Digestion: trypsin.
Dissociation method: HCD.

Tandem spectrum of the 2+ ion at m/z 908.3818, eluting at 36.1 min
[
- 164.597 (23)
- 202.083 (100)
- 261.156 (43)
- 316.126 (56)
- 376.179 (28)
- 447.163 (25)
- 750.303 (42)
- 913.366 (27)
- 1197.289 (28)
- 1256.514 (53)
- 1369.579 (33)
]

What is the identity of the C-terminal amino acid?
K, that is, lysine.

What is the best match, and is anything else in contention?
#1 NSNMLDDLYNMEDNK (prob. 0.99)

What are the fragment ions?
mz,ion
202.08,b2
261.16,y2
316.13,b3
376.18,y3
447.16,b4
750.30,y6
913.37,y7
1256.51,y10
1369.58,y11

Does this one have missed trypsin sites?
It has none.